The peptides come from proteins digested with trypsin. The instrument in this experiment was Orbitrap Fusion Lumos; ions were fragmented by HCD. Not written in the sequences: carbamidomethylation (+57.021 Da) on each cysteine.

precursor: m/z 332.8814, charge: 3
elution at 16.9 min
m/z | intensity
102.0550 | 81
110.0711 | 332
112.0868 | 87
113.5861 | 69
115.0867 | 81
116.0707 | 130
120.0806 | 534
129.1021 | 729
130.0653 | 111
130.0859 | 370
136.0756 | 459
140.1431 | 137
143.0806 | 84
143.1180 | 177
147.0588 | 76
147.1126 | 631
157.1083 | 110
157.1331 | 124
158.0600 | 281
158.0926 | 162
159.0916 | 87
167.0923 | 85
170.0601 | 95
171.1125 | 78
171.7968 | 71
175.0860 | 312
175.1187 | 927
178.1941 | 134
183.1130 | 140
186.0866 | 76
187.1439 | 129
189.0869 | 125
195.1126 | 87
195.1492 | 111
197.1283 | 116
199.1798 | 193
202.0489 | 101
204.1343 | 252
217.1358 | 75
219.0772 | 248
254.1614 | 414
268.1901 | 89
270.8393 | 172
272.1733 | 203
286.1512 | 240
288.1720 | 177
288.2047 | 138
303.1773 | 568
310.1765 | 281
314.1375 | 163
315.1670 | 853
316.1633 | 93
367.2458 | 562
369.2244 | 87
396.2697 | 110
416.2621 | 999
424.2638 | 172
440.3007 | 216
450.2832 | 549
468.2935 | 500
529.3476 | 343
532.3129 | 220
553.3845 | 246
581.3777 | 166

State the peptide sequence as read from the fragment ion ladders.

The precursor sits at m/z 332.8814 with charge 3+, so the neutral mass is 995.622 Da.

y series, C-terminal residue first, counted from water plus a proton (19.018):
y1 175.1187: +156.1009 = R
y2 303.1773: +128.0586 = Q
y3 416.2621: +113.0848 = L/I
y4 529.3476: +113.0855 = L/I
What is left from the last y ion to MH+: 467.28 = a gap (residues unknown)

Starting from a proton (1.007), the b series reads from the N-terminus:
b2 254.1614: +253.1541 = a gap, perhaps P + R
b3 367.2458: +113.0844 = L/I
b4 468.2935: +101.0477 = T
b5 581.3777: +113.0842 = L/I
From the last b ion to the whole peptide (MH+ - H2O): 397.24 = a gap (residues unknown)

These singly charged ions give only part of the sequence: (253.1541 Da)LTLLQR. L = Leu or Ile.

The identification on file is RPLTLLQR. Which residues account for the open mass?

RP weighs 253.154, for the gap of 253.1541.
Peptide mass: 995.624 Da (calculated).

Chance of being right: 99%
Fragment annotation:
- 175.1187: y1
- 303.1773: y2
- 416.2621: y3
- 529.3476: y4
- 254.1614: b2
- 367.2458: b3
- 468.2935: b4
- 581.3777: b5
- 157.1083: y1-H2O
- 158.0926: y1-NH3
- 286.1512: y2-NH3
- 450.2832: b4-H2O
- 440.3007: a4
- 553.3845: a5
- 112.0868: R-NH3 immonium